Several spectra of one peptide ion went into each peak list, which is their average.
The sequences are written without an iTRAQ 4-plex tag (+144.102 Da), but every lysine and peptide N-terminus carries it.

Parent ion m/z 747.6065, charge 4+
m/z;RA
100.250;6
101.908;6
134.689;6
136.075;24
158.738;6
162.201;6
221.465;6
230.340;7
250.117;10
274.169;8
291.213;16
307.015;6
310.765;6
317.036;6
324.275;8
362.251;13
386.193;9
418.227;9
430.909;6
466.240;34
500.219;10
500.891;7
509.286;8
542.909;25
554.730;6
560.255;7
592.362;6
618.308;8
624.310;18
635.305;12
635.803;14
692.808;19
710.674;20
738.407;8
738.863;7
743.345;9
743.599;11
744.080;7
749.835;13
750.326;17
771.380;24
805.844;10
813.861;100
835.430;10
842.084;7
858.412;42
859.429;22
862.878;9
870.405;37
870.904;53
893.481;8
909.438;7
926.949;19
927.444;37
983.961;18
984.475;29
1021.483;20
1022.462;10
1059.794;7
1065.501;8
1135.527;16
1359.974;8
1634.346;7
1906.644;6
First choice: TTENNNHSLNDNQLLNYSFDM(ox)AK
Chance of being right: 99%
Calculated monoisotopic mass: 2986.3970 Da; Matched intensity: 64%; Order taken from the database: T1-N10
Labelled peaks: b13^2 = 813.861, b14^2 M+1 = 870.904, y6 = 858.412, b15^2 M+1 = 927.444, b14^2 = 870.405, b16^2 M+1 = 984.475, Y immonium = 136.075, y5 = 771.380, y6 M+1 = 859.429, y7 = 1021.483, b15^2 = 926.949, b11^2 = 692.808, b16^2 = 983.961, y4 = 624.310, b12^2 M+1 = 750.326, y8 = 1135.527, y1 = 291.213, b10^2 M+1 = 635.803, b12^2 = 749.835, y2 = 362.251, b10^2 = 635.305, parent-17^4 M+1 = 743.599, parent-17^4 = 743.345, y5^2 = 386.193, b17^2 = 1065.501, y3 = 509.286

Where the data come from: Organism(s): Plasmodium falciparum. Fragmented using HCD.